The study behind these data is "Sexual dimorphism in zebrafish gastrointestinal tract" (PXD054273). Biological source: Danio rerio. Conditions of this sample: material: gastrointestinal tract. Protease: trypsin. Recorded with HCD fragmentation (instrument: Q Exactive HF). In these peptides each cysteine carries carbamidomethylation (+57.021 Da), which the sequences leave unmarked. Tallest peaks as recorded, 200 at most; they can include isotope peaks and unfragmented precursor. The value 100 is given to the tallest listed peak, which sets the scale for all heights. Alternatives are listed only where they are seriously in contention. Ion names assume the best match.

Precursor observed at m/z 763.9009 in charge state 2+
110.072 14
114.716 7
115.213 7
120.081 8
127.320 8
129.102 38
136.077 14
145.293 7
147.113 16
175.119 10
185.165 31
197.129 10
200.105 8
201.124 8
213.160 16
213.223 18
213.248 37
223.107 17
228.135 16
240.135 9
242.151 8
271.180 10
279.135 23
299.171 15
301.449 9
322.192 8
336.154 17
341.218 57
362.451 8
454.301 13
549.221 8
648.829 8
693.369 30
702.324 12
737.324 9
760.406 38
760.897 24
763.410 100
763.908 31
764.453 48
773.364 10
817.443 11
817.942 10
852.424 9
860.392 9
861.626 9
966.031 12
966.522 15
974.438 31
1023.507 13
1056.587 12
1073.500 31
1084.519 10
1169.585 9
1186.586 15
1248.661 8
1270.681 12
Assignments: y(2) 279.135, y(3) 336.154, y(6) 702.324, y(7) 773.364, y(8) 860.392, y(9) 974.438, y(10) 1073.500, y(11) 1186.586, b(2) 213.160, b(3) 341.218, b(4) 454.301, b(12) 1248.661, y(12)-H2O++ 648.829, a(2) 185.165, prec++ 763.908, imm(H) 110.072, imm(Y) 136.077
Suggested sequence: LVQLVNSAHTQGPY, 99%
Modified residues: none | Precursor error: -1.1 ppm | Bond coverage: 9 of 13 | Protein match: Unconventional myosin-VIIa isoform X1 (myo7bb, A0A8M9PKU5) | Position in protein: 1420-1433 | Species: Danio rerio | Termini: one end was not made by the enzyme